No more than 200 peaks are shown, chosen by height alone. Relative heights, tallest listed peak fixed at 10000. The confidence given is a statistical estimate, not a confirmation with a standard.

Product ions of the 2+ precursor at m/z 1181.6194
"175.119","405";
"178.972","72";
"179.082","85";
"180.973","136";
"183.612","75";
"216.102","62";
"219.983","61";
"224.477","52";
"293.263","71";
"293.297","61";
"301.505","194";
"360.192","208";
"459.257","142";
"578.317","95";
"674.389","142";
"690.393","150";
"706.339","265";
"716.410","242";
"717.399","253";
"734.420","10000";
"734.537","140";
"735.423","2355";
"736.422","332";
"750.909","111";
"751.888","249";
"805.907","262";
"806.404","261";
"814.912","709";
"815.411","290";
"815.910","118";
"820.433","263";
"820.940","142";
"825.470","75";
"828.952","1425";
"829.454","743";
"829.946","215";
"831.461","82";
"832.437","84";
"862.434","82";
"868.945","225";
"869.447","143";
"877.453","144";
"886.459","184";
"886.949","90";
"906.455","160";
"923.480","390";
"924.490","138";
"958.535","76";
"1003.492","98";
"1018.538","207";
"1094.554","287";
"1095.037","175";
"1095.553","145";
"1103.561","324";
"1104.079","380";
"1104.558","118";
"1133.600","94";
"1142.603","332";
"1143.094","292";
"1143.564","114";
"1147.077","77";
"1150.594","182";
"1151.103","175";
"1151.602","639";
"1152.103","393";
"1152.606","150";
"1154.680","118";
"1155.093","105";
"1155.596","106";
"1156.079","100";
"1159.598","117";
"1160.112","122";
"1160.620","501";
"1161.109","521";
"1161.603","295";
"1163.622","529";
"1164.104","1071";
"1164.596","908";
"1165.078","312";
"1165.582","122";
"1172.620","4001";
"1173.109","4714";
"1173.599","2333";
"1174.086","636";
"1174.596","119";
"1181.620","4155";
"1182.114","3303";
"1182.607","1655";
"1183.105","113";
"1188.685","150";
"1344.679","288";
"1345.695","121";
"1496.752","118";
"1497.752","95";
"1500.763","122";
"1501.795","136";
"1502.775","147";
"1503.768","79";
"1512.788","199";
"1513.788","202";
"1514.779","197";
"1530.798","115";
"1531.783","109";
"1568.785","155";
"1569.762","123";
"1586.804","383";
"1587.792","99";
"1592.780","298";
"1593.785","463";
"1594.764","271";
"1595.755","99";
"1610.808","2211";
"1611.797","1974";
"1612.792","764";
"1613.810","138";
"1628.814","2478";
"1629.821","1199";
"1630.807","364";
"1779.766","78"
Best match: KGYIEDRRPNANVDPYVVTR
Confidence: very likely, 90%
Modifications: none
Theoretical neutral mass: 2361.2189 Da
Error: +2.2 ppm
Share of listed intensity explained: 60%
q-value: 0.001
Measured neutral mass: 2361.224 Da
Residues whose order the peaks leave open: K1-E5, P9-N10, A11-V13, P15-T19
Fragment assignments:
175.12 → y1
360.19 → internal-PYV
459.26 → internal-PYVV
706.34 → b6
716.41 → y6-H2O
717.40 → y6-NH3
734.42 → y6
735.42 → y6 isotope
736.42 → y6 2nd isotope
750.91 → y13++
805.91 → b14-H2O++
806.40 → b14-H2O++ isotope
814.91 → b14++
815.41 → b14++ isotope
815.91 → b14++ 2nd isotope
820.43 → y14-NH3++
820.94 → y14-NH3++ isotope
828.95 → y14++
829.45 → y14++ isotope
862.43 → b7
877.45 → y15-H2O++
886.46 → y15++
1018.54 → b8
1094.55 → b19++
1133.60 → y10
1172.62 → parent-H2O++
1181.62 → parent++
1182.11 → parent++ isotope
1182.61 → parent++ 2nd isotope
1183.11 → parent++ 3rd isotope
1344.68 → y12
1496.75 → b13-NH3
1497.75 → b13-NH3 isotope
1513.79 → b13
1514.78 → b13 isotope
1610.81 → b14-H2O
1628.81 → b14
1629.82 → b14 isotope

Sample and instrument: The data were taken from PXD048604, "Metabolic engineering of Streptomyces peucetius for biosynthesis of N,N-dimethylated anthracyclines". The analysed material came from Streptomyces peucetius subsp. caesius. Proteolytic enzyme: trypsin. Which instrument and fragmentation? Q Exactive HF and HCD.